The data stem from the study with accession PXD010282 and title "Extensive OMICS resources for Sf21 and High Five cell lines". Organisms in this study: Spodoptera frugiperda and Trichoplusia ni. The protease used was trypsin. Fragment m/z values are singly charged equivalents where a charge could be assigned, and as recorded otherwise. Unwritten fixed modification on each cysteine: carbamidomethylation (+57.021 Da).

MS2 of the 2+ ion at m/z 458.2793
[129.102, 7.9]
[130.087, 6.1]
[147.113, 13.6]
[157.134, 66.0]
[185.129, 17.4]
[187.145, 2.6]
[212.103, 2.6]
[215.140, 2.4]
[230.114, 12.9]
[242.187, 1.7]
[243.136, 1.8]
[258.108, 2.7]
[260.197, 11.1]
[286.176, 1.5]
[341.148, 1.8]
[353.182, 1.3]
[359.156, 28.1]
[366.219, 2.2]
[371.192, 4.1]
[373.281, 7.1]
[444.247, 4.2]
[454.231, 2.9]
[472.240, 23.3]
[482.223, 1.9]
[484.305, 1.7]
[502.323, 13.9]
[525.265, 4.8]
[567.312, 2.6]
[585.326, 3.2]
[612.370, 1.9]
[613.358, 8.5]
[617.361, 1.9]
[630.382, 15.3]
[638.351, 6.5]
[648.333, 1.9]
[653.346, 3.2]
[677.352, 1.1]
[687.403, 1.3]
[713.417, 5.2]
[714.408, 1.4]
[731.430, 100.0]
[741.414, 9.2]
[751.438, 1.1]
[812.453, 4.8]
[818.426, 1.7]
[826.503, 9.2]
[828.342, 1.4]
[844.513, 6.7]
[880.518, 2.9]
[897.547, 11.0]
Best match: ALTQEIIK (almost certain, 99%)
Formula: C41H74N10O13
Error: +0.4 ppm
Intensity explained: 87%
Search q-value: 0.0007
Matched peaks: 731.430 y6, 157.134 a2, 359.156 internal TQE, 472.240 internal LTQE, 185.129 b2, 630.382 y5, 502.323 y4, 147.113 y1, 230.114 internal TQ, 260.197 y2, 826.503 y7-H2O, 613.358 y5-NH3, 129.102 y1-H2O, 373.281 y3, 844.513 y7, 638.351 b6-H2O, 130.087 y1-NH3, 713.417 y6-H2O, 525.265 b5-H2O, 371.192 internal QEI, 258.108 internal QE, 187.145 internal LT-CO, 212.103 internal TQ-H2O, 215.140 internal LT, 366.219 y6^2, 612.370 y5-H2O, 341.148 internal TQE-H2O, 243.136 internal EI, 242.187 y2-H2O, 286.176 b3, 714.408 y6-NH3, 353.182 internal QEI-H2O, 751.438 b7-H2O